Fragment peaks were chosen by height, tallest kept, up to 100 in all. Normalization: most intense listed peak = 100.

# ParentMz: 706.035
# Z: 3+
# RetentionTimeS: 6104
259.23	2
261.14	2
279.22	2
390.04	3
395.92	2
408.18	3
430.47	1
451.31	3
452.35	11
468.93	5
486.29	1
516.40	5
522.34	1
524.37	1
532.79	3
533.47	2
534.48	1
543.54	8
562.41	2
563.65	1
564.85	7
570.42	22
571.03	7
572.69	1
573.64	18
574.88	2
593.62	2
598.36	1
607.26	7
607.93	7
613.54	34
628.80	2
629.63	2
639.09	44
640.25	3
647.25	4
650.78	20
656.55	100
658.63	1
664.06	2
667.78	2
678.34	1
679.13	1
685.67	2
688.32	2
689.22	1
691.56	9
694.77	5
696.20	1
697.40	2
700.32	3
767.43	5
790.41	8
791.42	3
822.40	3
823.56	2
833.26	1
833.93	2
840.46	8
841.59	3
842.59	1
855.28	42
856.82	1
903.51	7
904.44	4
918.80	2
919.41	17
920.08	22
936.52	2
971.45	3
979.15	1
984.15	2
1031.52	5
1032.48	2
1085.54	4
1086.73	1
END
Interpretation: (+304.21)-LQDEIQNMK(+304.21)EEM
Confidence in the match: 99%
Modified residues: a TMTpro tag on the N-terminus and a TMTpro tag on K9; Elemental formula: C77[13C]14H152N18[15N]4O30S2; Matched intensity: 40%; Backbone bonds with an ion: 7 of 11; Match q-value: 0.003; Protein's organism: Homo sapiens; Observed mass: 2115.083 Da; Peptide ends: one end was not made by the enzyme; Stretches of unproven order: L1-E4, E11-M12
Annotation:
y2	279.22
y3	408.18
y4	840.46
y5	971.45
y6	1085.54
y6^2	543.54
y7^2	607.26
b4	790.41
b5	903.51
b5^2	452.35
b6	1031.52
b6^2	516.40
b7^2	573.64
b8^2	639.09
b9^2	855.28
b10^2	919.41
y2-H2O	261.14
y4-H2O	822.40
b4 13C	791.42
y4-H2O 13C	823.56
y4 13C	841.59
b5 13C	904.44
b6 13C	1032.48
y6 13C	1086.73

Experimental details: Species sampled: Homo sapiens. Sample details: material: cultured cells; health: pancreatic ductal adenocarcinoma (KRAS mutant); extract: total peptides (global proteome); multiplexed conditions: SCH772984 1 uM vs vehicle (DMSO), 1 h and 24 h; fraction: 15. Enzyme: trypsin. The spectra come from Orbitrap Fusion Lumos, and fragmentation was by CID. Fragment tolerance: 0.5 m/z.